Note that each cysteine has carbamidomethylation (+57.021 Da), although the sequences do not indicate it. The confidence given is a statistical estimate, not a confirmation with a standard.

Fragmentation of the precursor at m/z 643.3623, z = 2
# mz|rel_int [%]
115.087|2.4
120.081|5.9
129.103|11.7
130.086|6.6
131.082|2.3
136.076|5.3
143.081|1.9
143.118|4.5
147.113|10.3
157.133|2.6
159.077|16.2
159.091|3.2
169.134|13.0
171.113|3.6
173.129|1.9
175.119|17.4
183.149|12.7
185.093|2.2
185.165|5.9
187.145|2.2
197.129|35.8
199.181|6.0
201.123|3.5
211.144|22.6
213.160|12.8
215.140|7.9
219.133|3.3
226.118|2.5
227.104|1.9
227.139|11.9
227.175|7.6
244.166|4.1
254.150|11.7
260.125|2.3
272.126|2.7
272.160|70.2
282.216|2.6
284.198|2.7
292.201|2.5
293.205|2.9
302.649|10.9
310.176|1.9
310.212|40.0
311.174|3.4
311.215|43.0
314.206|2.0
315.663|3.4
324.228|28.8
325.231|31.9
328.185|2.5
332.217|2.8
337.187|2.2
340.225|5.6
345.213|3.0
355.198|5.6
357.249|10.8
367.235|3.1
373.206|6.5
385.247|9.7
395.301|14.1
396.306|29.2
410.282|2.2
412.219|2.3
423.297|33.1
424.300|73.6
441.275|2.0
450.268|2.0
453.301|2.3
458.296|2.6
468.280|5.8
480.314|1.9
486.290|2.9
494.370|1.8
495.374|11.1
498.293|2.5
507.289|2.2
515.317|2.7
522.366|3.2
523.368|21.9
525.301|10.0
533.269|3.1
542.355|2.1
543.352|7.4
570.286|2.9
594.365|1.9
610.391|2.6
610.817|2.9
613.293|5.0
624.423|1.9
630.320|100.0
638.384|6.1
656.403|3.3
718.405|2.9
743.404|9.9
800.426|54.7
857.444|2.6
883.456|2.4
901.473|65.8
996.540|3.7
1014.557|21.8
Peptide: TGLLTGLPGATER
Reliability: 99%
Mods: none
Chemical formula: C55H96N16O19
Monoisotopic mass: 1284.7038 Da
Matched intensity: 41%
Cleavages seen: 8 of 12
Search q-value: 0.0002
Source protein: NAD-dependent epimerase/dehydratase domain-containing protein (LOC100842525, I1GSM3)
Protein positions: 41-53
Fragment matches: y1 at 175.119 | y5 at 533.269 | y6 at 630.320 | y6++ at 315.663 | y7 at 743.404 | y8 at 800.426 | y9 at 901.473 | y10 at 1014.557 | b2 at 159.077 | b3 at 272.160 | b4 at 385.247 | b5 at 486.290 | b7 at 656.403 | y6-NH3 at 613.293 | y9-H2O at 883.456 | y10-H2O at 996.540 | b3-H2O at 254.150 | b4-H2O at 367.235 | b5-H2O at 468.280 | b6-H2O at 525.301 | b7-H2O at 638.384 | a2 at 131.082 | a3 at 244.166 | a4 at 357.249 | a5 at 458.296 | internal PGA at 226.118 | internal GLL at 284.198

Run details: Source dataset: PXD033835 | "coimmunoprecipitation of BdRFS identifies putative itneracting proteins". Sample organism: Brachypodium distachyon. Recorded for this sample: material: leaf; health: healthy; extract: co-immunoprecipitation eluate, in-gel trypsin digest. Digest: trypsin. Spectra were acquired by HCD fragmentation; the instrument was Q Exactive HF.